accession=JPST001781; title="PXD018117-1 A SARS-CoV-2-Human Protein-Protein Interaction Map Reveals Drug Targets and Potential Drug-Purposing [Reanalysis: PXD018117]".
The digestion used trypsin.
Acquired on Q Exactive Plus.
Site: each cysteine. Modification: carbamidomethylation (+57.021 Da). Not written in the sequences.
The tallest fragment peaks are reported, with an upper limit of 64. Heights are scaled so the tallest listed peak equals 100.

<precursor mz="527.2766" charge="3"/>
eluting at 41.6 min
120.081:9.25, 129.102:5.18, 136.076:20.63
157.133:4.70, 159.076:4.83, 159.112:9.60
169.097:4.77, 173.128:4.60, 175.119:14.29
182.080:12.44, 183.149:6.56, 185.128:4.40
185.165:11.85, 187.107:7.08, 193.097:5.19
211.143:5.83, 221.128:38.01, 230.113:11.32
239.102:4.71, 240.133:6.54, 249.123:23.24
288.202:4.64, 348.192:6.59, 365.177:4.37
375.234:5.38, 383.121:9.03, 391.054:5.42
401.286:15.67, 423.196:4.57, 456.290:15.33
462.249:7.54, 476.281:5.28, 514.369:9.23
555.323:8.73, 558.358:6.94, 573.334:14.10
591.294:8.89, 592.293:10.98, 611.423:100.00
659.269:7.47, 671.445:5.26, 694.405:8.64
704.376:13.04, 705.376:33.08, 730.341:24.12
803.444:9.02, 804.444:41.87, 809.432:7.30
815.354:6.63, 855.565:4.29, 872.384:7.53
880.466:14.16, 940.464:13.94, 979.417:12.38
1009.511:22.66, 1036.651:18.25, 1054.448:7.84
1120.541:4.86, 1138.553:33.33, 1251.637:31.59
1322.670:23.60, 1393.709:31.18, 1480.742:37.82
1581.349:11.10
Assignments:
mz,ion
175.119,y1
288.202,y2
694.405,y5
809.432,y6
880.466,y7
1009.511,y8
1138.553,y9
1251.637,y10
1322.670,y11
1393.709,y12
1480.742,y13
187.107,b2
1120.541,y9-H2O
169.097,b2-H2O
240.133,b3-H2O
159.112,a2
230.113,internal SAA
120.081,immonium F
ID: VSAALEEADKMFLR
Chance of being right: 99%
Modified residues: none; Elemental formula: C69H114N18O22S; Precursor mass error: +0.2 ppm; Intensity explained: 32%; Backbone bonds with an ion: 11 of 13; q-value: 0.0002; Observed mass: 1578.808 Da